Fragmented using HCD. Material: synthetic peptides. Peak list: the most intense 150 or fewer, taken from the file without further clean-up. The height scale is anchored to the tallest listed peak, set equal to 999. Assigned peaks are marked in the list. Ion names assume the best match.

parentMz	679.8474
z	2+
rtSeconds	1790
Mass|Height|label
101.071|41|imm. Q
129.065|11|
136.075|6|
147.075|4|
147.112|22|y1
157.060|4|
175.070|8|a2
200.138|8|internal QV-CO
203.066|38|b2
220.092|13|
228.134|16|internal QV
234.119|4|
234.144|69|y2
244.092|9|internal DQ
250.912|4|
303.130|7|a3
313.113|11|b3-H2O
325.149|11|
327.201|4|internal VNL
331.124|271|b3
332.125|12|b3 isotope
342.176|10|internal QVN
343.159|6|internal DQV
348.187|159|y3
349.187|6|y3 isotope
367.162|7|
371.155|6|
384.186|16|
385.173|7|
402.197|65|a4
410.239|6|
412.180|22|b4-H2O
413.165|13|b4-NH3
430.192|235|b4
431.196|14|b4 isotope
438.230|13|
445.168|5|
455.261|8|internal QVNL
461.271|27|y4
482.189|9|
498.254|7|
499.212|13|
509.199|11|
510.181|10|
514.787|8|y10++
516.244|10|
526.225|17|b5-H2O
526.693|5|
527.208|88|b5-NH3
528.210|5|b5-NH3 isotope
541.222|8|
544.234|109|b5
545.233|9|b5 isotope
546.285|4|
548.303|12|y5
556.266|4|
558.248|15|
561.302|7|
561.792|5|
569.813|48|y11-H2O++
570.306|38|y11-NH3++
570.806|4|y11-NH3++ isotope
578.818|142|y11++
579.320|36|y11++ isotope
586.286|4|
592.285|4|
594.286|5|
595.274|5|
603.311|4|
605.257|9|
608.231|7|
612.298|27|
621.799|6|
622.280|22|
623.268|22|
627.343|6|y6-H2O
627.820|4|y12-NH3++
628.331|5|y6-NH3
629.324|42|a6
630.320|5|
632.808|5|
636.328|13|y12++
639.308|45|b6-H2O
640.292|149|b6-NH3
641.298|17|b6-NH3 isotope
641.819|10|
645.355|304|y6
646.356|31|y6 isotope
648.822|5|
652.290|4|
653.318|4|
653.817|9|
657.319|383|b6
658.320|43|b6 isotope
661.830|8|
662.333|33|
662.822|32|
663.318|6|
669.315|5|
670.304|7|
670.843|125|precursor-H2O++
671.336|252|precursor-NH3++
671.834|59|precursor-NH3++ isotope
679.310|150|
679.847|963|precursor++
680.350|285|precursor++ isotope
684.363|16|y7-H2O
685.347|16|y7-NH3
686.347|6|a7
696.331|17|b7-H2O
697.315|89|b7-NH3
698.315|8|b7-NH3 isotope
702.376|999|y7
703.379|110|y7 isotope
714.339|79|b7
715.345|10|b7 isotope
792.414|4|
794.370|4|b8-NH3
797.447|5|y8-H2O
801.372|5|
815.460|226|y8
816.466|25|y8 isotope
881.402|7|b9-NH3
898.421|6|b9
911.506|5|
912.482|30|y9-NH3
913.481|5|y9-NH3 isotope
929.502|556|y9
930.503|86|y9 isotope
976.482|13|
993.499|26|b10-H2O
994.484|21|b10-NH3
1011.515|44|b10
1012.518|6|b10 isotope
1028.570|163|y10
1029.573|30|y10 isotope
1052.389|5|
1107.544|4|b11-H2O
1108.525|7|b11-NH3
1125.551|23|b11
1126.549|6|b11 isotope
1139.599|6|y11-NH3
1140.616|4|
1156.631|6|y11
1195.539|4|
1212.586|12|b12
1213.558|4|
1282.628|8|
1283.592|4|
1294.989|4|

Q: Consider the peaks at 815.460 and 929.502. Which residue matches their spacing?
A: The step is 114.042; asparagine (N) has residue mass 114.043 and matches it.

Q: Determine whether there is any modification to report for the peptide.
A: Modifications to report: none.

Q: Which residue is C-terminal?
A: The residue is lysine (K).

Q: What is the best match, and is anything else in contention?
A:
- SDQVNLGPSINSK 0.99

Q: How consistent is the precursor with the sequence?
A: theoretical_mz=679.8492; error=-2.6 ppm.

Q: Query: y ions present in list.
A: y1, y2, y3, y4, y5, y6, y7, y8, y9, y10, y11 and y12.

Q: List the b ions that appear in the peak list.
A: b2, b3, b4, b5, b6, b7, b9, b10, b11 and b12.

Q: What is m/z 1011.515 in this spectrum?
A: The identity of the m/z 1011.515 peak is b10: the first 10 residues (SDQVNLGPSI), charge 1+.